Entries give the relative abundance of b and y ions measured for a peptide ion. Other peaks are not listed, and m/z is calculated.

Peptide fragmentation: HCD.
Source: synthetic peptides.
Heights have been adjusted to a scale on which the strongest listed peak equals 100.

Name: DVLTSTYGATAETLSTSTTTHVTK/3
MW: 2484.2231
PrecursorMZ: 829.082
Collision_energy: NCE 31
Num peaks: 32
147.113 8 y1
215.103 100 b2
248.160 16 y2
328.187 35 b3
347.229 7 y3
429.234 23 b4
484.288 14 y4
488.259 2 y9 2+
516.266 2 b5
585.336 11 y5
686.383 13 y6
738.881 4 y14 2+
780.377 4 b7
787.431 13 y7
789.404 11 y15 2+
824.923 6 y16 2+
853.434 13 y17 2+
874.463 27 y8
908.436 4 b9
934.965 14 y18 2+
975.511 31 y9
1009.484 7 b10
1029.005 5 y20 2+
1062.543 70 y10
1079.529 10 y21 2+
1080.521 7 b11
1175.627 25 y11
1276.674 34 y12
1405.717 27 y13
1476.754 20 y14
1577.802 17 y15
1705.860 7 y17

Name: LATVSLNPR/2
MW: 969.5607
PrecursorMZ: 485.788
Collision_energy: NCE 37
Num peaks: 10
175.119 4 y1
185.128 28 b2
272.172 15 y2
286.176 8 b3
386.215 11 y3
499.299 13 y4
586.331 100 y5
685.399 28 y6
786.447 47 y7
857.484 20 y8

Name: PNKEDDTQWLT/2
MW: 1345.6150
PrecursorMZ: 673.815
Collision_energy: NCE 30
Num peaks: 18
120.066 20 y1
212.103 30 b2
233.150 48 y2
340.198 24 b3
400.675 4 b7 2+
419.229 8 y3
464.704 24 b8 2+
469.241 17 b4
557.744 77 b9 2+
584.267 21 b5
614.286 35 b10 2+
699.294 23 b6
800.342 14 b7
928.401 100 b8
1114.480 55 b9
1135.527 3 y9
1227.564 3 b10
1249.570 2 y10

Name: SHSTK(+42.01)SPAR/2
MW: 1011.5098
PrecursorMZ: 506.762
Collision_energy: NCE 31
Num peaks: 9
175.119 4 y1
225.098 85 b2
312.130 13 b3
343.209 5 y3
430.241 9 y4
463.246 20 y8 2+
600.346 9 y5
701.394 28 y6
788.426 100 y7